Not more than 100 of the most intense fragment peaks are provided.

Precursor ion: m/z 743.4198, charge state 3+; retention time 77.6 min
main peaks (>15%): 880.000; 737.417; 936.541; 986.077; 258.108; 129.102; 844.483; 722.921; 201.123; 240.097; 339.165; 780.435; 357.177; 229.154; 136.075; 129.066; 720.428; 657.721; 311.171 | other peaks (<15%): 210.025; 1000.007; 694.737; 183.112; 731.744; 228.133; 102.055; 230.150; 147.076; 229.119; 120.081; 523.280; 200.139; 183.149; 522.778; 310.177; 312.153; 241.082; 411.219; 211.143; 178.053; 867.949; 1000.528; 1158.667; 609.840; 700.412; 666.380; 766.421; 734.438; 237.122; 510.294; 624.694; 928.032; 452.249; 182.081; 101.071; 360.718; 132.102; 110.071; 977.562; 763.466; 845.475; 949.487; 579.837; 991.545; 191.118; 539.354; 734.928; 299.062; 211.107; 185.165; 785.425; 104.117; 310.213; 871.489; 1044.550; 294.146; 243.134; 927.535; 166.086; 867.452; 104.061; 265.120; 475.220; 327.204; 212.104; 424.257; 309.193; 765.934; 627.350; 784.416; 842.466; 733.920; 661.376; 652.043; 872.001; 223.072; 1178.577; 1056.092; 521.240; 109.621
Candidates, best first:
#1 EQVIAKDLLPSRDRQHLPL, 99%
Molecular formula: C98H166N30O29; Monoisotopic mass: 2227.2437 Da; Precursor mass error: -2.7 ppm; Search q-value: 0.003; From protein: Fibrinogen alpha chain (FGA, P02671)
Peak assignments:
| m/z | ion |
|---|---|
| 132.102 | y1 |
| 229.154 | y2 |
| 609.840 | y10++ |
| 666.380 | y11++ |
| 722.921 | y12++ |
| 780.435 | y13++ |
| 844.483 | y14++ |
| 880.000 | y15++ |
| 936.541 | y16++ |
| 624.694 | y16+++ |
| 986.077 | y17++ |
| 657.721 | y17+++ |
| 258.108 | b2 |
| 357.177 | b3 |
| 784.416 | b7 |
| 211.143 | y2-H2O |
| 871.489 | y15-NH3++ |
| 927.535 | y16-H2O++ |
| 928.032 | y16-NH3++ |
| 977.562 | y17-NH3++ |
| 240.097 | b2-H2O |
| 241.082 | b2-NH3 |
| 339.165 | b3-H2O |
| 452.249 | b4-H2O |
| 991.545 | b17-H2O++ |
| 102.055 | a1 |
| 737.417 | prec-H2O+++ |
| 200.139 | int(AK) |
| 201.123 | int(DL-CO) |
| 228.133 | int(QV) |
| 229.119 | int(DL) |
| 101.071 | immonium Q |
| 110.071 | immonium H |

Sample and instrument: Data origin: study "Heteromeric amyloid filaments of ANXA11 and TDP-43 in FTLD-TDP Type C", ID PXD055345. Sample source (organism): Homo sapiens. Sample conditions: material: prefrontal cortex, sarkosyl-insoluble filament extract; clinical group: FTLD-TDP type C; extract: sarkosyl-insoluble, chymotrypsin digest; fraction: 1. Digestion protease: chymotrypsin. Spectra from Q Exactive Plus, fragmentation method HCD.